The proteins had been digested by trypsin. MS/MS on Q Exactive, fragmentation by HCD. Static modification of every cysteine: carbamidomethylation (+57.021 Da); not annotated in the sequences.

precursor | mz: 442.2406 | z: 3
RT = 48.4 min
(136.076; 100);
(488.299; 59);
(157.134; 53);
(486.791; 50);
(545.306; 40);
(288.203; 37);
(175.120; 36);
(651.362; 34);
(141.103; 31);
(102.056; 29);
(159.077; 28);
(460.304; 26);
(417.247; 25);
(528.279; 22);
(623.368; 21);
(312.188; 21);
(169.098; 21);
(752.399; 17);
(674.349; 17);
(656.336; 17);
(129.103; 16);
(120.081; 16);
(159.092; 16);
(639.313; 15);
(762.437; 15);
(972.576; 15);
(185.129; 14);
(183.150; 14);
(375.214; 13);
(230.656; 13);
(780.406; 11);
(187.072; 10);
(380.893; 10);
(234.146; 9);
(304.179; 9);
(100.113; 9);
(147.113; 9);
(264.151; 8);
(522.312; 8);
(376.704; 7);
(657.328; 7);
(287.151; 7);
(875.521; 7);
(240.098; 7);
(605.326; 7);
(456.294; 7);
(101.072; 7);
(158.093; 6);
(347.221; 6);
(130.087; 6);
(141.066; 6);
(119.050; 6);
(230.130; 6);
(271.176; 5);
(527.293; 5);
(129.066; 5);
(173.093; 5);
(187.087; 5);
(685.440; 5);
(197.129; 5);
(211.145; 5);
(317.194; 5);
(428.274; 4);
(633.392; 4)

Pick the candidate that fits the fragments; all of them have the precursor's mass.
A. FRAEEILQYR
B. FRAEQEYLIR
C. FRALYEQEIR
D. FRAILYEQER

C; FRALYEQEIR. b and y ions matched in the spectrum: 3 for A, 4 for B, 10 for C and 4 for D.

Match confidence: 99%
Fragment ions:
  175.120 y1
  288.203 y2
  417.247 y3
  545.306 y4
  674.349 y5
  304.179 b2
  375.214 b3
  488.299 b4
  651.362 b5
  780.406 b6
  158.093 y1-NH3
  271.176 y2-NH3
  527.293 y4-H2O
  528.279 y4-NH3
  264.151 y4-H2O^2
  656.336 y5-H2O
  657.328 y5-NH3
  287.151 b2-NH3
  347.221 a3
  460.304 a4
  623.368 a5
  157.134 internal AL-CO
  185.129 internal AL
  101.072 immonium Q
  102.056 immonium E
  120.081 immonium F
  136.076 immonium Y